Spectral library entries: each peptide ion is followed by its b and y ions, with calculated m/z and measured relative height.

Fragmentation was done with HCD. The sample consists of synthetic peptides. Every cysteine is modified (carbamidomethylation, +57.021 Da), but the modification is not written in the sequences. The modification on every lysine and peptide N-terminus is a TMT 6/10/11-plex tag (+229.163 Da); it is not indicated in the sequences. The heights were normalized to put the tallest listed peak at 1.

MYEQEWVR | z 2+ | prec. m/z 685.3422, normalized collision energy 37
#1 175.119 <0.89> = y1
#2 274.187 <0.14> = y2
#3 361.211 <0.37> = b1
#4 460.267 <0.36> = y3
#5 524.274 <0.23> = b2
#6 589.309 <0.05> = y4
#7 653.317 <0.48> = b3
#8 717.368 <0.30> = y5
#9 781.375 <0.45> = b4
#10 846.410 <0.13> = y6
#11 910.418 <1.00> = b5
#12 1009.474 <0.31> = y7
#13 1096.497 <0.19> = b6

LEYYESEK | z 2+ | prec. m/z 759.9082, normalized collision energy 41
#1 343.254 <0.48> = b1
#2 376.276 <0.39> = y1
#3 472.297 <1.00> = b2
#4 505.318 <0.14> = y2
#5 592.350 <0.34> = y3
#6 635.360 <0.47> = b3
#7 721.393 <0.16> = y4
#8 798.424 <0.22> = b4
#9 884.456 <0.16> = y5
#10 927.466 <0.21> = b5
#11 1014.498 <0.08> = b6
#12 1047.520 <0.10> = y6
#13 1143.541 <0.06> = b7
#14 1176.562 <0.09> = y7

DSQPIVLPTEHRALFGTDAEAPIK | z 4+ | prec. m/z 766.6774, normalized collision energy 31
#1 293.710 <0.50> = y3 2+
#2 329.228 <0.10> = y4 2+
#3 376.276 <0.26> = y1
#4 489.360 <0.16> = y2
#5 560.288 <0.28> = b3
#6 586.413 <1.00> = y3
#7 645.361 <0.02> = b15 3+
#8 657.450 <0.19> = y4
#9 664.369 <0.02> = b16 3+
#10 731.411 <0.03> = y12 2+
#11 736.393 <0.22> = b18 3+
#12 760.073 <0.19> = b19 3+
#13 770.425 <0.21> = b5
#14 786.492 <0.07> = y5
#15 803.087 <0.43> = b20 3+
#16 826.766 <0.26> = b21 3+
#17 837.462 <0.03> = b13 2+
#18 857.529 <0.05> = y6
#19 869.493 <0.29> = b6
#20 877.991 <0.05> = y14 2+
#21 894.004 <0.07> = b14 2+
#22 967.539 <0.05> = b15 2+
#23 972.556 <0.02> = y7
#24 982.577 <0.21> = b7
#25 993.036 <0.02> = y16 2+
#26 996.049 <0.03> = b16 2+
#27 1041.563 <0.47> = y17 2+
#28 1046.573 <0.03> = b17 2+
#29 1098.105 <0.09> = y18 2+
#30 1104.087 <0.10> = b18 2+
#31 1139.605 <0.07> = b19 2+
#32 1147.639 <0.07> = y19 2+
#33 1204.126 <0.21> = b20 2+
#34 1239.645 <0.19> = b21 2+

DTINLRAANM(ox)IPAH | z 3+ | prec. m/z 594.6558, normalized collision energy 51
#1 156.077 <1.00> = y1
#2 227.114 <0.14> = y2
#3 324.167 <0.07> = y3
#4 345.197 <0.15> = b1
#5 446.245 <0.15> = b2
#6 471.782 <0.09> = b6 2+
#7 507.301 <0.04> = b7 2+
#8 542.819 <0.08> = b8 2+
#9 559.329 <0.10> = b3
#10 599.841 <0.32> = b9 2+
#11 673.372 <0.17> = b4
#12 786.456 <0.05> = b5

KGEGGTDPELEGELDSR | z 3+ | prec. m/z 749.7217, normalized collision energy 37
#1 175.119 <0.07> = y1
#2 262.151 <0.63> = y2
#3 294.218 <0.01> = b1 2+
#4 322.728 <0.01> = b2 2+
#5 377.178 <0.02> = y3
#6 387.250 <0.08> = b3 2+
#7 415.760 <0.03> = b4 2+
#8 444.271 <0.04> = b5 2+
#9 490.262 <0.05> = y4
#10 494.795 <0.05> = b6 2+
#11 552.308 <1.00> = b7 2+
#12 572.778 <0.01> = y10 2+
#13 587.428 <0.02> = b1
#14 600.835 <0.04> = b8 2+
#15 665.356 <0.25> = b9 2+
#16 676.326 <0.14> = y6
#17 721.898 <0.06> = b10 2+
#18 773.492 <0.02> = b3
#19 786.419 <0.05> = b11 2+
#20 805.369 <0.09> = y7
#21 814.930 <0.03> = b12 2+
#22 879.452 <0.03> = b13 2+
#23 887.535 <0.02> = b5
#24 918.453 <0.10> = y8
#25 988.583 <0.01> = b6
#26 993.507 <0.03> = b15 2+
#27 1037.023 <0.01> = b16 2+
#28 1047.495 <0.06> = y9
#29 1103.610 <0.11> = b7
#30 1144.548 <0.33> = y10
#31 1329.705 <0.02> = b9
#32 1474.666 <0.01> = y14